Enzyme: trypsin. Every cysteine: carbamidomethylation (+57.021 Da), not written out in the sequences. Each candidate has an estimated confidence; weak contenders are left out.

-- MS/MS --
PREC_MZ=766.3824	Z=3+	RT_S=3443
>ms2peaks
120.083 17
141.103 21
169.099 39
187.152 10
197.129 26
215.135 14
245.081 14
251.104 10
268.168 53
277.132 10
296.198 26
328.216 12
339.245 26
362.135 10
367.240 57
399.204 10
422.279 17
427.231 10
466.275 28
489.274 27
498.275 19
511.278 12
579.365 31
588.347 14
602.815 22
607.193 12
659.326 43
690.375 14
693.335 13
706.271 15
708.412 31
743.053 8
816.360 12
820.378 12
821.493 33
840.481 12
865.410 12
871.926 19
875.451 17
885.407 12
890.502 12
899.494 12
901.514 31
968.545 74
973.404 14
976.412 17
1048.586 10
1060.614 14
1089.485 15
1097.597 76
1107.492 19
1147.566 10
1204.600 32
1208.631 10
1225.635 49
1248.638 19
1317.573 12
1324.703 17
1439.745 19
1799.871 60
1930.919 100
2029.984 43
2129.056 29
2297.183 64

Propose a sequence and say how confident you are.
APVVMGSSEDVQEFLEIYRK
Confidence: firm, 99%

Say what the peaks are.
immonium F 120.083
a2 141.103
b2 169.099
internal-PV 197.129
internal-ED 245.081
b3 268.168
internal-PVV 296.198
b4 367.240
internal-PVVM 427.231
y3 466.275
b5 498.275
y4 579.365
y5-18 690.375
y5 708.412
y6 821.493
y14^2 871.926
y7 968.545
b10 973.404
y8 1097.597
y9-17 1208.631
y9 1225.635
y10 1324.703
y11 1439.745
y15 1799.871
y16 1930.919
y17 2029.984
y18 2129.056

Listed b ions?
b2, b3, b4, b5 and b10.